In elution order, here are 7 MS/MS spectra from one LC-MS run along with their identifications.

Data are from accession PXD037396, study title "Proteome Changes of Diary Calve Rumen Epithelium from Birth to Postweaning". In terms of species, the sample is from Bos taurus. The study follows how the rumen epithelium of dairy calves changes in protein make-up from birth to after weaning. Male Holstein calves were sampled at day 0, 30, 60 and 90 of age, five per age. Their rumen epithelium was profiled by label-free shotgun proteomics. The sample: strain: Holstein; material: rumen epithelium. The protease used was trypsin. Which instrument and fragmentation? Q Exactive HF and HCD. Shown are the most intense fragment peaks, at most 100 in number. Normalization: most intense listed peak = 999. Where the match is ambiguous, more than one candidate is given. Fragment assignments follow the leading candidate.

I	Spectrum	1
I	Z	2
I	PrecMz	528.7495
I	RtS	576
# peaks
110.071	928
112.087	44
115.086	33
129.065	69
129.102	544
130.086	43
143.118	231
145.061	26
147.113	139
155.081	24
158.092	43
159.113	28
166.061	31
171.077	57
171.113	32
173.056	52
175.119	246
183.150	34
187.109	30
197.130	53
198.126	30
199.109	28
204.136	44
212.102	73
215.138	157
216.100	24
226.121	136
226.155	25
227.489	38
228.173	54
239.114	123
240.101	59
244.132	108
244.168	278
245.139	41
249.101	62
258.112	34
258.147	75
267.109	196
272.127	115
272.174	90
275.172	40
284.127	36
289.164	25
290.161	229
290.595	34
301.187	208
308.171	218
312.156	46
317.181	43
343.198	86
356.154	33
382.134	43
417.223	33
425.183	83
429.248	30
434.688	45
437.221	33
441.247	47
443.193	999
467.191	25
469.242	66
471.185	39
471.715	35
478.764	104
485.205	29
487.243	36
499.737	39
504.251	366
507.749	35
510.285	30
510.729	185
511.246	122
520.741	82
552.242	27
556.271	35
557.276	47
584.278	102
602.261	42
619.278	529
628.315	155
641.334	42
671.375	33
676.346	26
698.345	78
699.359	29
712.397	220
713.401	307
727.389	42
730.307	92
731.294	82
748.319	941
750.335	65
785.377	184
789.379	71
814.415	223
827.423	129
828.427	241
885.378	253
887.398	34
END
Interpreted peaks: y_1 +K at 147.113; y_2 +G at 204.136; y_3 +P at 301.187; y_5 +GE at 487.243; y_7 +GP at 641.334; y_8 +G at 698.345; y_9 +S at 785.377; b_2 +DG at 173.056; b_3 +V at 272.127; y_1-H2O at 129.102; y_1-NH3 at 130.086; y_2-NH3 at 187.109; y_5-H2O at 469.242; y_7-H2O++ at 312.156; b_7-H2O at 552.242; a_2 at 145.061; a_3 at 244.132
Potential peptides:
* DGVSGGPGEPGK - 90%
Neutral mass: 1055.484 Da
Order not fixed by the main ion series: D1-G2, G6-P7, G8-E9

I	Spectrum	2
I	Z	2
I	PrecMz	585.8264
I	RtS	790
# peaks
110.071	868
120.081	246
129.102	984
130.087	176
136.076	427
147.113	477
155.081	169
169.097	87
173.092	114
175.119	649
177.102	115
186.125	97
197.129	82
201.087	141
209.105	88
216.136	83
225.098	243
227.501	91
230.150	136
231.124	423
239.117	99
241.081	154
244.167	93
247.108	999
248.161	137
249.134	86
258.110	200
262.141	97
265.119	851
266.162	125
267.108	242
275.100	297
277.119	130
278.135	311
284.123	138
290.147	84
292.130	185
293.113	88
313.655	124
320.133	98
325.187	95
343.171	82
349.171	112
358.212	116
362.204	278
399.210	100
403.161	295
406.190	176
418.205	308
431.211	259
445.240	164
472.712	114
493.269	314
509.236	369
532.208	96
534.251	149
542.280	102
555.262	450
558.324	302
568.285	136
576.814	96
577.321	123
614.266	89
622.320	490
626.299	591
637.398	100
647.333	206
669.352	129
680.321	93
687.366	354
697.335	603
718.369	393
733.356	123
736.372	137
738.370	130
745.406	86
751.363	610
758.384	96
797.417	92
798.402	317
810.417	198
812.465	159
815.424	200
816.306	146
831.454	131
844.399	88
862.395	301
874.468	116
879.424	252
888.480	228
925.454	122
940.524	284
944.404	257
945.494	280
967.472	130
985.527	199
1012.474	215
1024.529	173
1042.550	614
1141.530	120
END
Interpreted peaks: y_1 +K at 147.113; y_2 +D at 262.141; y_4 +SG at 406.190; y_5 +Q at 534.251; y_6 +I at 647.333; y_7 +A at 718.369; y_8 +L at 831.454; y_9 +G at 888.480; y_10 +P at 985.527; y_10++ at 493.269; y_11 +G at 1042.550; b_2 +KG at 186.125; b_7 at 637.398; b_11 at 1024.529; y_1-H2O at 129.102; y_1-NH3 at 130.087; b_2-NH3 at 169.097; prec-H2O++ at 576.814; prec-NH3++ at 577.321
Potential peptides:
* KGPGLAIQSGDK - 99%
Neutral mass: 1169.638 Da
Order not fixed by the main ion series: S9-G10
Looks chimeric with: EYQELM(ox)NTK [z=2] - y_2 at 248.161; b_2 at 293.113; y_3 at 362.204; y_4 at 509.236; y_5 at 622.320; y_6 at 751.363; y_7 at 879.424

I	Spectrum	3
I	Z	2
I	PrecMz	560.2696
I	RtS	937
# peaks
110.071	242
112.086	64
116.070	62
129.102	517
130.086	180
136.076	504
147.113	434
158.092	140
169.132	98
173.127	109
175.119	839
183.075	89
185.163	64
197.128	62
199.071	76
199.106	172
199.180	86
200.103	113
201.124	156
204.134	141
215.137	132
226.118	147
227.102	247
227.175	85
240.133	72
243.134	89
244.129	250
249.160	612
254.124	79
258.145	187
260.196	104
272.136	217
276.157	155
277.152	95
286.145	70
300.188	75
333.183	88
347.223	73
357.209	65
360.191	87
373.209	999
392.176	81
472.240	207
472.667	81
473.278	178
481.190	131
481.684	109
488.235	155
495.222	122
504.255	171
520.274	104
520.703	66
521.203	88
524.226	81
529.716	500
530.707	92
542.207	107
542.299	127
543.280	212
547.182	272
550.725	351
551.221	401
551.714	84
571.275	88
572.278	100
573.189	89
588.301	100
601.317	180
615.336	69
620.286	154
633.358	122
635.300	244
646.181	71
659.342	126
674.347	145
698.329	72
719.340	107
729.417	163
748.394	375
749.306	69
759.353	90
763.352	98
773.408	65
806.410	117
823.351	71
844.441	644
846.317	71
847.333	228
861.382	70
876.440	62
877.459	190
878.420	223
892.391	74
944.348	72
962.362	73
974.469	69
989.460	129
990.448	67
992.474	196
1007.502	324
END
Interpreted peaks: y_1 +R at 175.119; y_6 at 763.352; y_7 +L at 876.440; b_2 +KD at 244.129; b_3 +L at 357.209; b_4 +D at 472.240; b_5 +A at 543.280; y_1-NH3 at 158.092; b_2-H2O at 226.118; b_2-NH3 at 227.102; imm. R-NH3 at 112.086
Potential peptides:
* KDLDAEC(cam)LR - 90%
Neutral mass: 1118.525 Da
Order not fixed by the main ion series: K1-D2, E6-L8
Looks chimeric with: LYDKIDPEK [z=2] - y_1 at 147.113; y_2 at 276.157; b_2 at 277.152; y_3 at 373.209; y_4 at 488.235; b_4 at 520.274; y_5 at 601.317; b_5 at 633.358; y_6 at 729.417; y_7 at 844.441; y_8 at 1007.502

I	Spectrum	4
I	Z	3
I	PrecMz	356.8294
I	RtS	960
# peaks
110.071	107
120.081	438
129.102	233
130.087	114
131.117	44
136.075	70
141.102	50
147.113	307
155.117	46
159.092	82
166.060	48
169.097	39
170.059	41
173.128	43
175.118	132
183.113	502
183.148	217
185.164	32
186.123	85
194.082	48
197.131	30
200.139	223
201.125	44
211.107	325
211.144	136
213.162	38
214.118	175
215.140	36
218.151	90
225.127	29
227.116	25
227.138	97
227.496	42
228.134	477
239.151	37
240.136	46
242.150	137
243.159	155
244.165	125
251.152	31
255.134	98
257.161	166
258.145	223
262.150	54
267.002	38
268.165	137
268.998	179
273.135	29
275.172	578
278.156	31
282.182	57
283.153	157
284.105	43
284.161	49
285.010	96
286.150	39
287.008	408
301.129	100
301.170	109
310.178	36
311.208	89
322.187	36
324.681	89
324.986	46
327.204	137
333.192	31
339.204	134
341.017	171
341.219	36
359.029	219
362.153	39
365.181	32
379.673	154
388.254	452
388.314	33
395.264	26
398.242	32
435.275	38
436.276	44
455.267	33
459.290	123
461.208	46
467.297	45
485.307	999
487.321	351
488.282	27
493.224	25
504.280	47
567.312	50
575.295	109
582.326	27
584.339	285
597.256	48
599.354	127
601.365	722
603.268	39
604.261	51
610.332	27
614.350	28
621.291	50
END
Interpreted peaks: y_1 +K at 147.113; y_2 +W at 333.192; y_3 +C(cam) at 493.224; y_4 +Q at 621.291; y_5++ +H at 379.673; y_6++ +Y at 461.208; y_1-H2O at 129.102; y_1-NH3 at 130.087; y_4-H2O at 603.268; y_4-NH3 at 604.261; imm. H at 110.071; imm. F at 120.081; imm. Y at 136.075; imm. W at 159.092
Potential peptides:
* FYHQC(cam)WK - 90%
Neutral mass: 1067.466 Da
Order not fixed by the main ion series: none
Looks chimeric with: LNPLGAK [z=2] - y_2 at 218.151; b_2 at 228.134; y_3 at 275.172; y_4 at 388.254; y_5 at 485.307; y_6 at 599.354

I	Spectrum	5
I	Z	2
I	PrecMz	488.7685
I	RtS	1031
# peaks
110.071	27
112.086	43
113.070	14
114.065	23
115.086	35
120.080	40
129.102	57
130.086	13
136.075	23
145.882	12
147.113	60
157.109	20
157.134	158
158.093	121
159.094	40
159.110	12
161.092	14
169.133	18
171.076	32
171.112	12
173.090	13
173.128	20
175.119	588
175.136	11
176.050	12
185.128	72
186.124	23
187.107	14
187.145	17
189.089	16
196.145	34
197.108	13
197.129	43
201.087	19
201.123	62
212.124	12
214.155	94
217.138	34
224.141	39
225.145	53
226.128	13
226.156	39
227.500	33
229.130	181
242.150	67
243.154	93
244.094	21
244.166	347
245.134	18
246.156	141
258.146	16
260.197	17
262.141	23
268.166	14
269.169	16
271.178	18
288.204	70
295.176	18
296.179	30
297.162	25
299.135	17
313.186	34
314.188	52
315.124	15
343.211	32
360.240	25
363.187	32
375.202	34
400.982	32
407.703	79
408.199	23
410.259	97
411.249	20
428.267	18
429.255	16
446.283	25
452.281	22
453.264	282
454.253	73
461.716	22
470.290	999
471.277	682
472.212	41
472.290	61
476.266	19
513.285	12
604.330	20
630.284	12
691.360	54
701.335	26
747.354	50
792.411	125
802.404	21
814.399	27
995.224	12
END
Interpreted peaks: y_1 +K at 147.113; y_2 +D at 262.141; y_3 +T at 363.187; y_4 +L at 476.266; y_5 +Q at 604.330; y_6 +S at 691.360; y_7 +T at 792.411; b_2 +AL at 185.128; y_1-H2O at 129.102; y_1-NH3 at 130.086; b_3-H2O at 268.166; a_2 at 157.134
Potential peptides:
* ALTSQLTDK - 90%
Neutral mass: 975.522 Da
Order not fixed by the main ion series: A1-L2

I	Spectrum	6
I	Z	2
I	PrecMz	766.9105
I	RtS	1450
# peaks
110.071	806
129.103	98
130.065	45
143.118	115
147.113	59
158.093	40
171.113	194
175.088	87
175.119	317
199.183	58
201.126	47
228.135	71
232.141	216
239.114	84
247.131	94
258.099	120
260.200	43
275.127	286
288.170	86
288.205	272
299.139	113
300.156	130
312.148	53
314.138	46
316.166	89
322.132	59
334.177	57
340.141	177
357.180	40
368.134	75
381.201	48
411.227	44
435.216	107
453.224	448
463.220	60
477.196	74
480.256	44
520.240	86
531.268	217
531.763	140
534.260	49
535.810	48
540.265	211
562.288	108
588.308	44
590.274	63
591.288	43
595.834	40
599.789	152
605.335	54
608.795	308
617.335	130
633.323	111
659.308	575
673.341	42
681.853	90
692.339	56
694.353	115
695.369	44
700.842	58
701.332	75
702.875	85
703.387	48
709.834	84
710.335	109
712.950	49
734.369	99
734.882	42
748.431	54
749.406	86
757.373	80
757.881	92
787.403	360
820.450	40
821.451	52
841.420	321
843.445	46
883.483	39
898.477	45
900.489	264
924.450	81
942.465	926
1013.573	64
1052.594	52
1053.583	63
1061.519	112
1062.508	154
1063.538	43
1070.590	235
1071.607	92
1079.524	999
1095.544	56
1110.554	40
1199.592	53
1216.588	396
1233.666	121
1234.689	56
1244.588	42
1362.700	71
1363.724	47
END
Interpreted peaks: y_1 +R at 175.119; y_2 +G at 232.141; y_6 at 659.308; y_7 +K at 787.403; y_8 +I at 900.489; y_9 +L at 1013.573; y_10 +G at 1070.590; y_11 +Y at 1233.666; y_11++ at 617.335; y_12 +E at 1362.700; y_12++ at 681.853; b_2 +AV at 171.113; b_3 +E at 300.156; b_4 +Y at 463.220; b_5 +G at 520.240; b_6 +L at 633.323; y_1-NH3 at 158.093; y_10-H2O at 1052.594; y_12-NH3++ at 673.341; a_2 at 143.118; internal-YGL at 334.177
Potential peptides:
* AVEYGLIKPSQDGR - 99%
Neutral mass: 1531.806 Da
Order not fixed by the main ion series: A1-V2, P9-D12

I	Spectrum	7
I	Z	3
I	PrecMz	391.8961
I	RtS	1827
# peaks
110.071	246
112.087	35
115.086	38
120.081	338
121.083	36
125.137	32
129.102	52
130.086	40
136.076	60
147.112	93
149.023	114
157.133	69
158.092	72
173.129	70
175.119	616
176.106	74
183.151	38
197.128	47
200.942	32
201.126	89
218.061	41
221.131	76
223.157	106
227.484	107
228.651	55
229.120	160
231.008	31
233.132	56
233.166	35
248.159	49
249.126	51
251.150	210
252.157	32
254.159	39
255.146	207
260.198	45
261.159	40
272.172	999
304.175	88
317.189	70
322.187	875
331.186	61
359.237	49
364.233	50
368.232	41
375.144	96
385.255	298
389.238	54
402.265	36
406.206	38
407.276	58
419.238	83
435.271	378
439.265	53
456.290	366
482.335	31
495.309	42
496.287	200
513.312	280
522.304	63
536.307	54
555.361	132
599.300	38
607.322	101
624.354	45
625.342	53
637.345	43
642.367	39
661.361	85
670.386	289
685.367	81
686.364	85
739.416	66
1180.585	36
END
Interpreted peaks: y_1 +R at 175.119; y_2 +P at 272.172; y_3 +L at 385.255; y_4 +Q at 513.312; y_5 +E at 642.367; y_6 +P at 739.416; b_3 +ALH at 322.187; b_4 +I at 435.271; b_6 +PE at 661.361; b_6++ at 331.186; y_1-NH3 at 158.092; y_2-H2O at 254.159; y_2-NH3 at 255.146; y_3-NH3 at 368.232; y_4-NH3 at 496.287; y_5-H2O at 624.354; b_3-H2O at 304.175; a_2 at 157.133; a_4 at 407.276; internal-LH-CO at 223.157; internal-LH at 251.150; internal-LHI at 364.233; imm. H at 110.071; imm. R-NH3 at 112.087
Potential peptides:
* ALHIPEQLPR - 99%
Neutral mass: 1172.666 Da
Order not fixed by the main ion series: A1-H3